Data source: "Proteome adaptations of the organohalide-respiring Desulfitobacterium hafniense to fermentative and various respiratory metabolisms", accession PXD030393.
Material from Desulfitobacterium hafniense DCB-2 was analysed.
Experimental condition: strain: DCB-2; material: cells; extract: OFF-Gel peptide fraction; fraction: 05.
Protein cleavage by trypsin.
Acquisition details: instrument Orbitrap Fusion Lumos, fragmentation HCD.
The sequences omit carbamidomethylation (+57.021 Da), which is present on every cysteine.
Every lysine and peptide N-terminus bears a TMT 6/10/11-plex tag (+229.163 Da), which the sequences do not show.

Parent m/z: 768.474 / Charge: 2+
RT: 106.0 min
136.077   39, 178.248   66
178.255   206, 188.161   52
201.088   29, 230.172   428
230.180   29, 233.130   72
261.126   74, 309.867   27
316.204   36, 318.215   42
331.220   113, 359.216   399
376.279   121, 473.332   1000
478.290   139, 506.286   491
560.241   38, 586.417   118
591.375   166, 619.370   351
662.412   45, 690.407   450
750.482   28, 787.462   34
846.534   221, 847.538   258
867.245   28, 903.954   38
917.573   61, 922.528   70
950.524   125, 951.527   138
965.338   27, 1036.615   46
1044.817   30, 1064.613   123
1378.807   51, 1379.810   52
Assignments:
376.28 → y1
473.33 → y2
586.42 → y3
846.53 → y5
917.57 → y6
359.22 → b1
506.29 → b2
619.37 → b3
690.41 → b4
787.46 → b5
950.52 → b6
331.22 → a1
478.29 → a2
591.38 → a3
662.41 → a4
922.53 → a6
233.13 → internal-PY-CO
261.13 → internal-PY
136.08 → immonium Y
230.17 → cleaved tag
951.53 → b6 M+1
Match: EFLAPYLPK - 0.99
Molecular formula: C70[13C]8H120N12[15N]2O17
Monoisotopic mass: 1534.9165 Da
Bonds covered: 8 of 8
Protein: Probable glycine dehydrogenase (decarboxylating) subunit 2 (gcvPB, B8FT30)
Position in protein: 292-300
Neutral mass: 1534.933 Da
Stretches of unproven order: none